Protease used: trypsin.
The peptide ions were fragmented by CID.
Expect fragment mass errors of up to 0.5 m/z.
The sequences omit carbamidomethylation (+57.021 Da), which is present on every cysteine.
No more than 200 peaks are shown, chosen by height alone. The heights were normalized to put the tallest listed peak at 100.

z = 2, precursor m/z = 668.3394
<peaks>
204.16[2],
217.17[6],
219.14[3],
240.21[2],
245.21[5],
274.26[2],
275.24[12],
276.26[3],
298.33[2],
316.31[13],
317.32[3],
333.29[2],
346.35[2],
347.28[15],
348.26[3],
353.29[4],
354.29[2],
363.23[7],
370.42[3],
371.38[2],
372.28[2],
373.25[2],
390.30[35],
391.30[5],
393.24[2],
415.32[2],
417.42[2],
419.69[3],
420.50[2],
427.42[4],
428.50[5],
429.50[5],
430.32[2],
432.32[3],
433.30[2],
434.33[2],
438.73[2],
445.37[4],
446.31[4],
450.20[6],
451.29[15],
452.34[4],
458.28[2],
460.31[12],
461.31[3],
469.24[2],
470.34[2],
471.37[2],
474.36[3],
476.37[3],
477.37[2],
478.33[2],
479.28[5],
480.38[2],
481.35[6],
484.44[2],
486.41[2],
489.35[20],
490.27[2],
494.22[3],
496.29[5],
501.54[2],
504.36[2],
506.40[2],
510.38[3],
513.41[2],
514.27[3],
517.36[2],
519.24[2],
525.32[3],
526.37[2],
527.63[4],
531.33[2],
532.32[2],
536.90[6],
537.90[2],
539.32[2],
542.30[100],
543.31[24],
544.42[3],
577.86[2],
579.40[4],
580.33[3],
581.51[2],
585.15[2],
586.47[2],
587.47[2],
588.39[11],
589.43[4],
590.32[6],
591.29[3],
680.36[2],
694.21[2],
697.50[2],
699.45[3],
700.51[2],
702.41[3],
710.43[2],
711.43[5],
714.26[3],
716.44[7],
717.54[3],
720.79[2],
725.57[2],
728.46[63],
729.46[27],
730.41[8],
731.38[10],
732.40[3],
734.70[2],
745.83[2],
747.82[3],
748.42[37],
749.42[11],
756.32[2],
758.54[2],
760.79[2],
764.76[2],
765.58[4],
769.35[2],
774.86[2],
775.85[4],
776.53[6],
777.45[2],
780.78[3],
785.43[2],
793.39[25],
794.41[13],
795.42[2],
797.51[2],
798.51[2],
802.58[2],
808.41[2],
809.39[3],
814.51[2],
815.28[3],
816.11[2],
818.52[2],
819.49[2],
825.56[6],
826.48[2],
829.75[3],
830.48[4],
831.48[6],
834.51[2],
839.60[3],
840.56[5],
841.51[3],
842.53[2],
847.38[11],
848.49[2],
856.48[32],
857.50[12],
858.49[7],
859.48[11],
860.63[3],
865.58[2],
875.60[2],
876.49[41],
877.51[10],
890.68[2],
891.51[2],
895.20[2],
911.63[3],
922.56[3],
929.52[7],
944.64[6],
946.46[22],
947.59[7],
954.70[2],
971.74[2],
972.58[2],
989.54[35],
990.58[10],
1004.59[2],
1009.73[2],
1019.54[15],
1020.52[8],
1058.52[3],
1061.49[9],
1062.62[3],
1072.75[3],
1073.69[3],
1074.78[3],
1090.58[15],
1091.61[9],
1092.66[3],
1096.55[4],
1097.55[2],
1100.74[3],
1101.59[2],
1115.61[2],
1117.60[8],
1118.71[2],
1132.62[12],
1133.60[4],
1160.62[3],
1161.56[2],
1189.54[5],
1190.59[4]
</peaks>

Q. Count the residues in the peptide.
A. It contains 12 residues.

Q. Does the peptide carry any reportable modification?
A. The answer is no.

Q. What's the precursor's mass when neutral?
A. Computed: 1334.664 Da. Method: (m/z − 1.00728) × 2.

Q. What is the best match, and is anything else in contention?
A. AFQLQQMVDAGK
Match confidence: 0.99
Alternatives: none found

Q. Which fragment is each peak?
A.
| m/z | ion |
|---|---|
| 204.16 | y2 |
| 219.14 | b2 |
| 275.24 | y3 |
| 347.28 | b3 |
| 372.28 | y4-H2O |
| 390.30 | y4 |
| 391.30 | y4 M+1 |
| 432.32 | a4 |
| 460.31 | b4 |
| 461.31 | b4 M+1 |
| 489.35 | y5 |
| 490.27 | y5 M+1 |
| 588.39 | b5 |
| 589.43 | b5 M+1 |
| 699.45 | b6-NH3 |
| 716.44 | b6 |
| 717.54 | b6 M+1 |
| 731.38 | y7-NH3 |
| 732.40 | y7-NH3 M+1 |
| 748.42 | y7 |
| 749.42 | y7 M+1 |
| 830.48 | b7-NH3 |
| 847.38 | b7 |
| 848.49 | b7 M+1 |
| 859.48 | y8-NH3 |
| 860.63 | y8-NH3 M+1 |
| 876.49 | y8 |
| 877.51 | y8 M+1 |
| 929.52 | b8-NH3 |
| 946.46 | b8 |
| 947.59 | b8 M+1 |
| 972.58 | y9-NH3 |
| 989.54 | y9 |
| 990.58 | y9 M+1 |
| 1061.49 | b9 |
| 1062.62 | b9 M+1 |
| 1115.61 | b10-NH3 |
| 1117.60 | y10 |
| 1118.71 | y10 M+1 |
| 1132.62 | b10 |
| 1133.60 | b10 M+1 |
| 1189.54 | b11 |
| 1190.59 | b11 M+1 |

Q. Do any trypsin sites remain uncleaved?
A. There are none.

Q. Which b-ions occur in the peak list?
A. b2, b3, b4, b5, b6, b7, b8, b9, b10 and b11.